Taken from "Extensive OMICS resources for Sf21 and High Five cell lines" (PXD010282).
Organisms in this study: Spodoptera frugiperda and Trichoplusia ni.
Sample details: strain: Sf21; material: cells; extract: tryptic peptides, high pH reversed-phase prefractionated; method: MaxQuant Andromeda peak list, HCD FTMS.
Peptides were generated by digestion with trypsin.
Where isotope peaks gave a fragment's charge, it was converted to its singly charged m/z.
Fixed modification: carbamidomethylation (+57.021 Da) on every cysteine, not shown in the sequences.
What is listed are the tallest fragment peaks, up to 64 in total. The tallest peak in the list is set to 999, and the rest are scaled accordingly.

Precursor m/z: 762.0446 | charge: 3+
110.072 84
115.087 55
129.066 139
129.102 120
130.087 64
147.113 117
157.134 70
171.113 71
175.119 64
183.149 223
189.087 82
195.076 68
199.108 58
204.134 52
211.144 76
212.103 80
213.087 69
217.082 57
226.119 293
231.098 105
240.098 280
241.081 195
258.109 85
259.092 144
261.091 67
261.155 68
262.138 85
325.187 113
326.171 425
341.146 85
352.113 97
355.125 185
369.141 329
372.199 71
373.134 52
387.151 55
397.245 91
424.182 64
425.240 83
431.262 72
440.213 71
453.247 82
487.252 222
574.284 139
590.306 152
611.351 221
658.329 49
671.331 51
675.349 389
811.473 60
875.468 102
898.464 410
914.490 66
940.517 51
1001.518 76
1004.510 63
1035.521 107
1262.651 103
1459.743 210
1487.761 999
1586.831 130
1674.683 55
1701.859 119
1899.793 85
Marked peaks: 147.113 y1 +K; 262.138 y2 +D; 487.252 y4 +PQ; 574.284 y5 +S; 898.464 y8 +PQV; 1035.521 y9 +H; 1262.651 y11 +VQ; 1487.761 y13 +PQ; 1586.831 y14 +V; 1701.859 y15 +D; 259.092 b2 +EE; 373.134 b3 +N; 129.102 y1-H2O; 130.087 y1-NH3; 1004.510 y18-H2O²⁺; 241.081 b2-H2O; 355.125 b3-H2O; 231.098 a2; 325.187 int. NPI; 326.171 int. PID; 341.146 int. ENP; 425.240 int. PIDV; 440.213 int. NPID; 453.247 int. PQVQ; 590.306 int. PQVQH; 110.072 H immonium
Leading candidate: EENPIDVPQVQHPQVSPQDK (confident)
Theoretical neutral mass: 2283.1131 Da | Precursor mass error: -0.5 ppm | Share of listed intensity explained: 52% | Backbone bonds with an ion: 12 of 19 | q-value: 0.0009 | From protein: UV excision repair protein RAD23 (LOC118267122, A0A2H1W996) | Protein positions: 255-274 | Taxon: Spodoptera frugiperda | Peptide ends: one end was not made by the enzyme